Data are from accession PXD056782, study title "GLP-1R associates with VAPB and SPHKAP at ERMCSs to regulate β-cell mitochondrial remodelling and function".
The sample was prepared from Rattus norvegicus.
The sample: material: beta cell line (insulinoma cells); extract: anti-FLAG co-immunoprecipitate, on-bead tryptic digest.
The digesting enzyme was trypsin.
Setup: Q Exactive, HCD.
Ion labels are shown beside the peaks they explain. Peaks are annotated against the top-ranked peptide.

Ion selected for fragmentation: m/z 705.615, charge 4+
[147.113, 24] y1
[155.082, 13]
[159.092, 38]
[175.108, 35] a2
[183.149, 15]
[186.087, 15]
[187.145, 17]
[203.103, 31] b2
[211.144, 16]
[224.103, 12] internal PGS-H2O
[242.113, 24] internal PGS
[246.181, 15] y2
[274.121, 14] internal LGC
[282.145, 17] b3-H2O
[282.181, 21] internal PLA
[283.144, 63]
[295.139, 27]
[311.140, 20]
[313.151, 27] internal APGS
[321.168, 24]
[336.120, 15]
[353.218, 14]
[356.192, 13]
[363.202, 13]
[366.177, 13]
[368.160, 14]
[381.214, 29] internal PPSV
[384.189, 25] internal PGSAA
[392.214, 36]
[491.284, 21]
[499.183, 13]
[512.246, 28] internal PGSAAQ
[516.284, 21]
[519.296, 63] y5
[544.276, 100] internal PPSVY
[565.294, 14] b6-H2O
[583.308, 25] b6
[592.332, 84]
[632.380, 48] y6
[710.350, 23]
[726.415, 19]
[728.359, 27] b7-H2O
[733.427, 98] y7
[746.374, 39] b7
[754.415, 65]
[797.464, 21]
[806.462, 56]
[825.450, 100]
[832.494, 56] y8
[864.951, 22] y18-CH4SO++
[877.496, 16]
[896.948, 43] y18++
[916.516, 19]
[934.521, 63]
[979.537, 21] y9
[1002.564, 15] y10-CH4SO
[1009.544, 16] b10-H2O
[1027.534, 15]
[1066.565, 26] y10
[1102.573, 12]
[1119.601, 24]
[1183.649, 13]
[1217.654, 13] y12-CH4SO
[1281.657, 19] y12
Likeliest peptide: TTPPSVYPLAPGSAAQTNSM[+15.9949]VTLGCLVK (90%)
Explained intensity: 50% | Bond coverage: 13 of 27 | Measured neutral mass: 2818.431 Da